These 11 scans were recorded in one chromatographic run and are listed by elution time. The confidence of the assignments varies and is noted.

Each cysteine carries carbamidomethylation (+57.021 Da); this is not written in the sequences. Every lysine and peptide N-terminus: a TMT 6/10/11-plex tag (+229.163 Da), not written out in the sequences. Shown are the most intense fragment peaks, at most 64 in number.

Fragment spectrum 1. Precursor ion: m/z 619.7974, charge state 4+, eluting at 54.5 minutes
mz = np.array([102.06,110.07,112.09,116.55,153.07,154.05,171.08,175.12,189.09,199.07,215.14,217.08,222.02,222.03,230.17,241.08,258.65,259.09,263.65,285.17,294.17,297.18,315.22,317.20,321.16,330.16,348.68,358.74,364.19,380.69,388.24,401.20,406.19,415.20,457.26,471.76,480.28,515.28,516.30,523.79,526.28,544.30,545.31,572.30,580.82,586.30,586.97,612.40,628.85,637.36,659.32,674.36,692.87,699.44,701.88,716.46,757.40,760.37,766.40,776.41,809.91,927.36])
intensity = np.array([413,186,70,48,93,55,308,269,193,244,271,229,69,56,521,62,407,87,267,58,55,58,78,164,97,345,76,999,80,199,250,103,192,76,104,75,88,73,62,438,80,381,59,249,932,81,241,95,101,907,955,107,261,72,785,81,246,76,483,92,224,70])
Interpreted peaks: y1 +R at 175.12, y3²⁺ +PK at 315.22, y4 +S at 716.46, y4²⁺ at 358.74, y6²⁺ +QD at 480.28, y7²⁺ +S at 523.79, y8²⁺ +N at 580.82, y9²⁺ +L at 637.36, y10²⁺ +E at 701.88, y11²⁺ +E at 766.40, y12²⁺ +S at 809.91, b1 +S at 317.20, b2 +A at 388.24, y3-NH3 at 612.40, y4-NH3 at 699.44, y6-NH3²⁺ at 471.76, y7-NH3²⁺ at 515.28, y8-NH3²⁺ at 572.30, y9-NH3²⁺ at 628.85, y10-H2O²⁺ at 692.87, y11-H2O²⁺ at 757.40, b3-H3PO4 at 457.26, b4-H3PO4 at 544.30, b5-H3PO4 at 659.32, b6-H3PO4 at 760.37, b7-H2O at 927.36, internal-TS-H2O at 171.08, internal-TS at 189.09, internal-DT-H2O at 199.07, internal-DT at 217.08, internal-EE-H2O at 241.08, internal-EE at 259.09, E immonium at 102.06, R-NH3 immonium at 112.09, intact tag at 230.17
Possible peptides:
- SAS(+79.97)SDTSEELNSQDSPKR - 60%
- SASS(+79.97)DTSEELNSQDSPKR - 40%
Protein: Na(+)/H(+) exchange regulatory cofactor NHE-RF1 (Nherf1, P70441)

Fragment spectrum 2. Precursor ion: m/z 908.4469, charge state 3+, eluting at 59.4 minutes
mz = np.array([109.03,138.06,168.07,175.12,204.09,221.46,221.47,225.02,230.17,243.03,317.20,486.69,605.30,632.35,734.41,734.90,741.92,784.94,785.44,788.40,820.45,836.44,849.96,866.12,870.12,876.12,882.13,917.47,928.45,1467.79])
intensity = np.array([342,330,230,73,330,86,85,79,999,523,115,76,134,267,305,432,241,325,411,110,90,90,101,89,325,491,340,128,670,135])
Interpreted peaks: y1 +R at 175.12, y7 at 605.30, y10 +PPE at 928.45, y14²⁺ at 784.94, b1 +S at 317.20, b4 +VSE at 632.35, b6-H3PO4 at 788.40, intact tag at 230.17, y14²⁺+i at 785.44
Possible peptides:
- SVSESS(+79.97)PGDSPVKPPEGSSGAAR - 65%
- SVSES(+79.97)SPGDSPVKPPEGSSGAAR - 25%
Protein: Caskin-1 (Caskin1, Q6P9K8)

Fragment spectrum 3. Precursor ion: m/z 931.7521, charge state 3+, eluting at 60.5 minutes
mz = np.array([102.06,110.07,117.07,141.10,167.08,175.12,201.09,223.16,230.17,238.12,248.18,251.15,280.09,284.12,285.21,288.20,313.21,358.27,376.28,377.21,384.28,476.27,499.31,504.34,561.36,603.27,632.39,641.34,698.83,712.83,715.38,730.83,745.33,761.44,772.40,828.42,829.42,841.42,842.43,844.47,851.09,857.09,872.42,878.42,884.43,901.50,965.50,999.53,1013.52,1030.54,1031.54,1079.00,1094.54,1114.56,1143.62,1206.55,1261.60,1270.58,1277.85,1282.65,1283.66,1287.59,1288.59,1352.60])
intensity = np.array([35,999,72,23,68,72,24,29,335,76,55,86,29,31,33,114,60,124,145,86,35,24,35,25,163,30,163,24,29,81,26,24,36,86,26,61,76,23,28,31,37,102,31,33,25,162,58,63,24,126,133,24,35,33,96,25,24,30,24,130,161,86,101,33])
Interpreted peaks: y1 +K at 376.28, y2 +Q at 504.34, y3 +G at 561.36, y4 +A at 632.39, y5 +E at 761.44, y7 +GM(+15.99) at 965.50, y8 +E at 1094.54, b1 +M(+15.99) at 377.21, b2 +V at 476.27, y1-H2O at 358.27, y6-CH4SO at 844.47, y7-CH4SO at 901.50, y8-CH4SO at 1030.54, y9-CH4SO at 1143.62, E immonium at 102.06, H immonium at 110.07, intact tag at 230.17, y8-CH4SO+i at 1031.54
Possible peptides:
- M(+15.99)VS(+79.97)SEGSTESEHLEGM(+15.99)EAGQK - 25%
- M(+15.99)VSS(+79.97)EGSTESEHLEGM(+15.99)EAGQK - 25%
- M(+15.99)VSSEGS(+79.97)TESEHLEGM(+15.99)EAGQK - 15%
- M(+15.99)VSSEGSTES(+79.97)EHLEGM(+15.99)EAGQK - 10%

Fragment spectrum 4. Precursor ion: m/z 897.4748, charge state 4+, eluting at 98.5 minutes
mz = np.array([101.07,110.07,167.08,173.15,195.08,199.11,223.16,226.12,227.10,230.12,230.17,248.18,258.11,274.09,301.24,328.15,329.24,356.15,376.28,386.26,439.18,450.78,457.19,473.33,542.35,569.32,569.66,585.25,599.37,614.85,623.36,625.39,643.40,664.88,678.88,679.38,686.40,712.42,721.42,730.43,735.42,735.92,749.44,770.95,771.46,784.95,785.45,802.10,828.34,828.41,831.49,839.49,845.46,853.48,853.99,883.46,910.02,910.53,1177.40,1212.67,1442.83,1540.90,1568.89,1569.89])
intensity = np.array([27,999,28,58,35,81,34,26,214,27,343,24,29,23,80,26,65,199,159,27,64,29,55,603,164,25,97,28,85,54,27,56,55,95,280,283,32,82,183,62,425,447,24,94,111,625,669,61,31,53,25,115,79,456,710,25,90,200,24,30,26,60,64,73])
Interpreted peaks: y1 +K at 376.28, y2 +P at 473.33, y5 +STS(+79.97) at 828.41, b1 +V at 329.24, b6²⁺ at 450.78, b10²⁺ at 614.85, b11²⁺ +Q at 678.88, b12²⁺ +L at 735.42, b13 +V at 1568.89, b13²⁺ at 784.95, b14²⁺ +H at 853.48, b14³⁺ at 569.32, b15²⁺ +I at 910.02, y3-H3PO4 at 542.35, y4-H3PO4 at 643.40, y5-H3PO4 at 730.43, a1 at 301.24, a13 at 1540.90, internal-PE-CO at 199.11, internal-PE at 227.10, internal-TQ at 230.12, internal-QE at 258.11, internal-PEE at 356.15, internal-PEET at 457.19, internal-PEETQ at 585.25, Q immonium at 101.07, H immonium at 110.07, intact tag at 230.17, b11²⁺+i at 679.38, b12²⁺+i at 735.92, b13²⁺+i at 785.45, b14²⁺+i at 853.99, b13+i at 1569.89
Possible peptides:
- VSIQSRPGSSQLVHIPEETQENISTS(+79.97)PK - 90%
Bond coverage: 11 of 27
Protein: Phospholipid phosphatase-related protein type 4 (Plppr4, Q7TME0)
Residues the ladder does not order: S2-R6, P7-S10, P16-I23, S24-S26

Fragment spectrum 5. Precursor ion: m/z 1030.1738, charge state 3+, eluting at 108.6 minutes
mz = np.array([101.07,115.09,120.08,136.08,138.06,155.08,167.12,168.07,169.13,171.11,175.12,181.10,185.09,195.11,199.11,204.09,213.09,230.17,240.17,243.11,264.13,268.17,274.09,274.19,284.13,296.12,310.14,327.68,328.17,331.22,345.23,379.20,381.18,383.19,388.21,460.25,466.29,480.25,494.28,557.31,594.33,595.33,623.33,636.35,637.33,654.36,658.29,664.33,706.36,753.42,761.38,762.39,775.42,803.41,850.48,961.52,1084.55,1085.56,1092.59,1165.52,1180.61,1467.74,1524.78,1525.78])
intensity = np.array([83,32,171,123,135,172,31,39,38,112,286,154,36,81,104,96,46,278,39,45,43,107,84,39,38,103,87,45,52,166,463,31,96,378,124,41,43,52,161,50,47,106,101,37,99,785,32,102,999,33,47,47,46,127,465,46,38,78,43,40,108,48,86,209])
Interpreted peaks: y1 +R at 175.12, y2 +V at 274.19, y3 +A at 345.23, y4 +D at 460.25, y5 +P at 557.31, y6 +P at 654.36, y6²⁺ at 327.68, y7 +V at 753.42, y8 +P at 850.48, y10 +NQ at 1092.59, y14 at 1524.78, b1 +T at 331.22, b2 +Y at 494.28, b3 +E at 623.33, y6-H2O at 636.35, y6-NH3 at 637.33, y9-NH3 at 961.52, y21-H2O²⁺ at 1085.56, b4-H3PO4 at 706.36, b5-H3PO4 at 803.41, b8-H3PO4 at 1084.55, a2 at 466.29, a3 at 595.33, internal-PG at 155.08, internal-PP-CO at 167.12, internal-GL at 171.11, internal-PT-H2O at 181.10, internal-PS at 185.09, internal-PP at 195.11, internal-PT at 199.11, internal-DP at 213.09, internal-NQ at 243.11, internal-PGL at 268.17, internal-PDA at 284.13, internal-PPD at 310.14, internal-PPPS at 379.20, internal-PPDA at 381.18, internal-PGLD at 383.19, internal-PGLDP at 480.25, Q immonium at 101.07, F immonium at 120.08, Y immonium at 136.08, intact tag at 230.17
Possible peptides:
- TYET(+79.97)PPPSPGLDPTFSNQPVPPDAVR - 85%
- TYETPPPS(+79.97)PGLDPTFSNQPVPPDAVR - 10%
Bond coverage: 13 of 25
Protein: MAGUK p55 subfamily member 2 (Mpp2, Q9WV34)
Residues the ladder does not order: T4-D12, P13-S16, N17-Q18

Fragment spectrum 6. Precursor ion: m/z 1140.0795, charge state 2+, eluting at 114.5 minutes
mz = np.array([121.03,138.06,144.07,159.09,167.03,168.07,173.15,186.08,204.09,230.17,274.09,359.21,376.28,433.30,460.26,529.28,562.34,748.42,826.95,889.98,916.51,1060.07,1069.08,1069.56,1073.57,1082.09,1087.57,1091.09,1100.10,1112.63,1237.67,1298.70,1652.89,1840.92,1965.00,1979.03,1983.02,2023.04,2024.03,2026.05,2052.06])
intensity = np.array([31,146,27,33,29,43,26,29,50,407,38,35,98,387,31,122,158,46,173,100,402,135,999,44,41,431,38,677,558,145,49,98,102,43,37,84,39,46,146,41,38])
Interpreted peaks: y1 +K at 376.28, y2 +G at 433.30, y3 +E at 562.34, y4 +W at 748.42, y6 +PA at 916.51, y8 +PV at 1112.63, y10 +GE at 1298.70, y13 +PTR at 1652.89, y13²⁺ at 826.95, b1 +E at 359.21, b2 +T at 460.26, b3-H3PO4 at 529.28, b8-H3PO4 at 1069.56, precursor-H3PO4²⁺ at 1091.09, W immonium at 159.09, intact tag at 230.17
Possible peptides:
- ETS(+79.97)PTRGEPVPAWEGK - 99%
Bond coverage: 10 of 15
Protein: Microtubule-associated protein 1A (Map1a, Q9QYR6)
Residues the ladder does not order: P4-R6, G7-E8, P9-V10, P11-A12

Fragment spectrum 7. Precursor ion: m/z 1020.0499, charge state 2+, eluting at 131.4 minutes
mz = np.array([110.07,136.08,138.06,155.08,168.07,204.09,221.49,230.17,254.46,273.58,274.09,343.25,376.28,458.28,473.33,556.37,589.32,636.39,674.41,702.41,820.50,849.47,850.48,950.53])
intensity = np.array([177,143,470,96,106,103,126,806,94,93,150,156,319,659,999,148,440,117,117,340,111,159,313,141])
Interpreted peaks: y1 +K at 376.28, y2 +P at 473.33, b1 +I at 343.25, b2 +D at 458.28, b3 +M at 589.32, b4 +I at 702.41, b5 +F at 849.47, b6 +T at 950.53, y3-H3PO4 at 556.37, a4 at 674.41, internal-PG at 155.08, intact tag at 230.17
Possible peptides:
- IDMIFTPGPPST(+79.97)PK - 85%
Bond coverage: 8 of 13
Protein: Potassium voltage-gated channel subfamily KQT member 3 (Kcnq3, Q8K3F6)
Residues the ladder does not order: P7-T12

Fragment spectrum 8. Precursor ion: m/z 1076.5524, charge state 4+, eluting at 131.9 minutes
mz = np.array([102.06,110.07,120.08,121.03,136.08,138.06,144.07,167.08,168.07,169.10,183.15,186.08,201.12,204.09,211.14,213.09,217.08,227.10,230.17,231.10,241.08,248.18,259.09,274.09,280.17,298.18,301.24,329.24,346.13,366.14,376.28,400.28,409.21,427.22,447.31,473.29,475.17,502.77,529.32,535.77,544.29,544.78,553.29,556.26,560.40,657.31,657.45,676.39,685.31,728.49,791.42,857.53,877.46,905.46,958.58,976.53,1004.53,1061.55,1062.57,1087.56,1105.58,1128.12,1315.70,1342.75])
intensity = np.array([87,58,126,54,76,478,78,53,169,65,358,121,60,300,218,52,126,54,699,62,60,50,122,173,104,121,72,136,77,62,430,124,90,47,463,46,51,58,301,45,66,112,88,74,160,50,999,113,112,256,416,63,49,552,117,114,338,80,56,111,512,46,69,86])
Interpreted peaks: y1 +K at 376.28, y2 +A at 447.31, y3 +L at 560.40, y4 +P at 657.45, y5 +A at 728.49, y6 +E at 857.53, y7 +T at 958.58, y11 at 1342.75, b1 +V at 329.24, b2 +A at 400.28, b3 +E at 529.32, b4 +F at 676.39, a1 at 301.24, internal-PLS-H2O at 280.17, internal-PLS at 298.18, internal-SEE at 346.13, internal-PLSE at 427.22, internal-SEEE at 475.17, internal-PLSEE at 556.26, internal-PLSEEE at 685.31, E immonium at 102.06, F immonium at 120.08, intact tag at 230.17
Possible peptides:
- VAEFNNVT(+79.97)PLSEEEVTSVKDM(+15.99)SPSAETEAPLAK - 60%
- VAEFNNVTPLSEEEVTSVKDM(+15.99)S(+79.97)PSAETEAPLAK - 15%

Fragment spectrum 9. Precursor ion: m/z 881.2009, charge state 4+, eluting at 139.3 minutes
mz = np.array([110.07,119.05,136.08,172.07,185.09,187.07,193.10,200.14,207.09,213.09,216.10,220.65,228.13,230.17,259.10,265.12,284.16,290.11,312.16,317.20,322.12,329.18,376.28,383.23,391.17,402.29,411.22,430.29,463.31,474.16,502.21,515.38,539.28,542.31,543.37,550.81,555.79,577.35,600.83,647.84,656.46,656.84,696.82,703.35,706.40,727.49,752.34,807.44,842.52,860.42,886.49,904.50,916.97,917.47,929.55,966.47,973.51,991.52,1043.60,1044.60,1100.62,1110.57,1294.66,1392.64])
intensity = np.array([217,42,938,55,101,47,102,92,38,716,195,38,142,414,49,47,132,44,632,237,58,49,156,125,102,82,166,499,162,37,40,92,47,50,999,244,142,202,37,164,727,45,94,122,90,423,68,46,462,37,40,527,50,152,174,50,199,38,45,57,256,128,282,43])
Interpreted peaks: y1 +K at 376.28, y2 +S at 463.31, y3 +N at 577.35, y4 +E at 706.40, y5 +T at 807.44, y6 +P at 904.50, y10 at 1392.64, y10²⁺ at 696.82, b1 +S at 317.20, b2 +L at 430.29, b3 +L at 543.37, b4 +L at 656.46, b5 +A at 727.49, b6 +D at 842.52, b7 +S at 929.55, b8 +N at 1043.60, b9 +G at 1100.62, y6-H2O at 886.49, y7-H3PO4 at 973.51, y8-H3PO4 at 1110.57, y8-H3PO4²⁺ at 555.79, y10-H3PO4 at 1294.66, y10-H3PO4²⁺ at 647.84, y11-NH3²⁺ at 752.34, y15-H3PO4²⁺ at 916.97, a2 at 402.29, a3 at 515.38, internal-NG at 172.07, internal-PS at 185.09, internal-AD at 187.07, internal-NL-CO at 200.14, internal-PD at 213.09, internal-TN at 216.10, internal-NL at 228.13, internal-SNG at 259.10, internal-YT at 265.12, internal-PDV at 312.16, internal-TNL at 329.18, internal-PDVV at 411.22, internal-PDVVQ at 539.28, H immonium at 110.07, Y immonium at 136.08, intact tag at 230.17, b8+i at 1044.60
Possible peptides:
- SLLLADSNGYTNLPDVVQPSHS(+79.97)PTENSK - 99%
Bond coverage: 16 of 27
Protein: Misshapen-like kinase 1 (Mink1, Q9JM52)
Residues the ladder does not order: Y10-Q18, P19-S22

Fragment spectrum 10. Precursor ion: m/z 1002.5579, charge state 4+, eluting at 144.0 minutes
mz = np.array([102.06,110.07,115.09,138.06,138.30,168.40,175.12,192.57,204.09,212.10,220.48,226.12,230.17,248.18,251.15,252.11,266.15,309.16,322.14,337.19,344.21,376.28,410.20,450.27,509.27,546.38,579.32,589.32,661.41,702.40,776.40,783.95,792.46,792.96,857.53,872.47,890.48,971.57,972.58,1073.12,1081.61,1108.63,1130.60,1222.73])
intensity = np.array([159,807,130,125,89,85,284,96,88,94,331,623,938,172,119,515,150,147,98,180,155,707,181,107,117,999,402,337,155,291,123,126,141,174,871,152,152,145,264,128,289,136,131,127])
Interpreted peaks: y1 +K at 376.28, y3 +GI at 546.38, y4 +D at 661.41, y6 +PV at 857.53, y7 +N at 971.57, y8 +H at 1108.63, b1 +N at 344.21, b4 +SSA at 589.32, b5 +I at 702.40, b7 +TS at 890.48, b18²⁺ at 1130.60, b7-H2O at 872.47, b11-NH3²⁺ at 776.40, b12-H3PO4²⁺ at 792.46, b18-H3PO4²⁺ at 1081.61, internal-NP at 212.10, internal-PQ at 226.12, internal-IH at 251.15, internal-HN at 252.11, internal-PPA at 266.15, internal-PPAA at 337.19, internal-PPAAL at 450.27, internal-PPAALE at 579.32, E immonium at 102.06, H immonium at 110.07, intact tag at 230.17, b12-H3PO4²⁺+i at 792.96
Possible peptides:
- NSSAITSPKGS(+79.97)LPPAALEPQTTVIHNPVDGIK - 50%
- NSSAITS(+79.97)PKGSLPPAALEPQTTVIHNPVDGIK - 25%
- NSSAIT(+79.97)SPKGSLPPAALEPQTTVIHNPVDGIK - 10%
Protein: Calcium/calmodulin-dependent protein kinase type II subunit beta (Camk2b, P28652)

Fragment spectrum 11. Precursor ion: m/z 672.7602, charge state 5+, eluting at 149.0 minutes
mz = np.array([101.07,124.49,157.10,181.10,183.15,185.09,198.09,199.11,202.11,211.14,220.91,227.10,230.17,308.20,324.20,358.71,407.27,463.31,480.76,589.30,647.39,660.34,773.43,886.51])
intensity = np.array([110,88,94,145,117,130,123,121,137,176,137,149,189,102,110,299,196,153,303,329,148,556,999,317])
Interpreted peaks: y2 +SK at 463.31, y4 +PS at 647.39, y4²⁺ at 324.20, b3 +ETE at 589.30, b4 +A at 660.34, b5 +L at 773.43, b6 +L at 886.51, y5-H3PO4²⁺ at 358.71, y7-H3PO4²⁺ at 480.76, internal-SP-CO at 157.10, internal-PT-H2O at 181.10, internal-PL-CO at 183.15, internal-SP at 185.09, internal-PT at 199.11, internal-PL at 211.14, internal-PE at 227.10, internal-PPL at 308.20, internal-PPLV at 407.27, Q immonium at 101.07, intact tag at 230.17
Possible peptides:
- ETEALLQSIGISPEPPLVPTPM(+15.99)S(+79.97)PSSK - 85%
Bond coverage: 6 of 26
Protein: Cytoplasmic dynein 1 intermediate chain 1 (Dync1i1, O88485)
Residues the ladder does not order: E1-E3, Q7-S23, P24-S25, S26-K27

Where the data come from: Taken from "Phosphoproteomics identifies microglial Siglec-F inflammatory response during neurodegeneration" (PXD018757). Origin (species): Mus musculus. Experimental condition: method: TMT labelled, phosphopeptide enrichment, LC-MS/MS. The protease here was trypsin. Fragmentation used: HCD.